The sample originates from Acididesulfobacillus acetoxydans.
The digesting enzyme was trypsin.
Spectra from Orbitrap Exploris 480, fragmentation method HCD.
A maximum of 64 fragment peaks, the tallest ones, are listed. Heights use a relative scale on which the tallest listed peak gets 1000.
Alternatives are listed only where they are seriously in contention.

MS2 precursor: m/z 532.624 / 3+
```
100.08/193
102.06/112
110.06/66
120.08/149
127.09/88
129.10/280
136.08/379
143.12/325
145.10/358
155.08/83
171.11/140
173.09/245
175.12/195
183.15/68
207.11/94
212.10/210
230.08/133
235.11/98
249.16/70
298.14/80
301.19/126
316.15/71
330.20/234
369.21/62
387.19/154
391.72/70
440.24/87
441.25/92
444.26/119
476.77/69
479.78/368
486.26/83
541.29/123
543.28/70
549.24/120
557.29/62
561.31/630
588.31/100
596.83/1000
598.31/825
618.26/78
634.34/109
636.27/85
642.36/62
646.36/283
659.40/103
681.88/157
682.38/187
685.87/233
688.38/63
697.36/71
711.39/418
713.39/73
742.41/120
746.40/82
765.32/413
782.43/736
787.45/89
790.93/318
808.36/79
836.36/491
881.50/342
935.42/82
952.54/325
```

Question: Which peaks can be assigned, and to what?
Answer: 598.31 y6; 782.43 y8; 711.39 y7; 145.10 a2; 881.50 y9; 952.54 y10; 173.09 b2; 212.10 b3-H2O; 175.12 y1; 387.19 int. DSLA; 541.29 y5; 634.34 y13^2; 441.25 y9^2; 440.24 y4; 155.08 b2-H2O; 298.14 int. DSL-H2O; 316.15 int. DSL; 697.36 b8-H2O; 391.72 y8^2; 476.77 y10^2

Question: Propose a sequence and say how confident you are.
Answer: {"ATGVDSLAVAIGTAHGR": "99%"}
Probably co-isolated: DRNYSEAVAYAIDKEARR, charge 4, m/z 532.52; its peaks: 549.24 b4; 659.40 y5; 765.32 b6; 836.36 b7; 935.42 b8